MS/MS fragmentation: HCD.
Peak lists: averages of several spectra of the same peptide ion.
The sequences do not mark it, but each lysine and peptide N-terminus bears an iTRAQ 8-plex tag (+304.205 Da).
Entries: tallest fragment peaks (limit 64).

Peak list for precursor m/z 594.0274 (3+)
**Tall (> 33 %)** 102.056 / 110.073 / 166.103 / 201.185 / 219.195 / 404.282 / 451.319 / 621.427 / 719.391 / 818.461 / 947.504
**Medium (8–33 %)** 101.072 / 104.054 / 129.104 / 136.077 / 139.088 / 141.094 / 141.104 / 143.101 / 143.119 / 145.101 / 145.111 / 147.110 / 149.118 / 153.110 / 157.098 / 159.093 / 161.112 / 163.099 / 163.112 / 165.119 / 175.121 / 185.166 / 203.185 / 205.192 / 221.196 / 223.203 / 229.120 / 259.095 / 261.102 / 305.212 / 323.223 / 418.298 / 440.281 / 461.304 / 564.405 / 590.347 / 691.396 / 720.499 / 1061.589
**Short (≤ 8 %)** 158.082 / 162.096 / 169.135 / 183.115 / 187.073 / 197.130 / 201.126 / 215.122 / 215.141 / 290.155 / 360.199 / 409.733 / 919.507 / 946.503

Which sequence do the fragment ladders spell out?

Charge 3+ and m/z 594.0274 put the neutral mass of the precursor at 1779.060 Da.

y ladder from the C-terminus, baseline water + proton = 19.018:
y1 451.319: +432.301 = K(+304.21)
y2 564.405: +113.086 = L/I
y3 621.427: +57.022 = G
y4 720.499: +99.072 = V
Delta (MH+ - last y): 1059.57 = an unassigned stretch

With a proton (1.007) as the starting point, the b ladder from the N-terminus reads:
b1 404.282: +403.275 = V with the terminal +304.21
b2 461.304: +57.022 = G
b3 590.347: +129.043 = E
b4 719.391: +129.044 = E
b5 818.461: +99.070 = V
b6 947.504: +129.043 = E

The complement of y 720.499 lies 113.07 from b 947.504: L/I

The peptide comes out as VGEEVEIVGIK, calculated mass 1779.060 Da. The mass differences alone cannot distinguish L from I.

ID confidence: 0.99
What each peak is:
102.06 → immonium E
305.21 → cleaved tag
404.28 → b1
451.32 → y1
461.30 → b2
564.41 → y2
590.35 → b3
621.43 → y3
691.40 → a4
719.39 → b4
720.50 → y4
818.46 → b5
919.51 → a6
947.50 → b6